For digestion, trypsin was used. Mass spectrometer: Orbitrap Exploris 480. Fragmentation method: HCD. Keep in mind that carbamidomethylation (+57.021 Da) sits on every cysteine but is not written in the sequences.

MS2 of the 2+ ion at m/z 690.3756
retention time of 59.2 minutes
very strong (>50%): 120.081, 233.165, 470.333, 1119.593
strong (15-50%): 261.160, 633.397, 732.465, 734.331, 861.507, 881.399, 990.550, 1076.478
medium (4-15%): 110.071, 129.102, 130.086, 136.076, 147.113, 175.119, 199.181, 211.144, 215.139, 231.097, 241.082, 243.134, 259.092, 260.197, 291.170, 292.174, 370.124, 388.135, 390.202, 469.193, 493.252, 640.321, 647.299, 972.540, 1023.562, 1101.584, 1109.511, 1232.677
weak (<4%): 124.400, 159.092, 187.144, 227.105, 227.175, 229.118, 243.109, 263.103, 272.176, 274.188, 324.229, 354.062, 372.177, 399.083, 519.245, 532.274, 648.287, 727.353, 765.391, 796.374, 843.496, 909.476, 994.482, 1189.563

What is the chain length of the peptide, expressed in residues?
A total of 11 residues.

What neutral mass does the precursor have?
1378.737 Da, obtained as 2 × (m/z − 1.00728).

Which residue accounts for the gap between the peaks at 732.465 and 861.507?
For a gap of 129.042, the match is glutamate (E), with residue mass 129.043.

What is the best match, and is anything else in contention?
FLEEEVYPLLK [99%]

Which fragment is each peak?
mz,ion
147.113,y1
260.197,y2
470.333,y4
633.397,y5
732.465,y6
861.507,y7
990.550,y8
1119.593,y9
1232.677,y10
261.160,b2
390.202,b3
519.245,b4
648.287,b5
129.102,y1-18
130.086,y1-17
843.496,y7-18
972.540,y8-18
1101.584,y9-18
233.165,a2
199.181,LL-28 internal
211.144,PL internal
215.139,LE-28 internal
227.175,LL internal
229.118,EV internal
231.097,EE-28 internal
241.082,EE-18 internal
243.134,LE internal
259.092,EE internal
324.229,PLL internal
370.124,EEE-18 internal
372.177,LEE internal
388.135,EEE internal
120.081,F immonium
136.076,Y immonium

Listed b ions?
b2, b3, b4 and b5.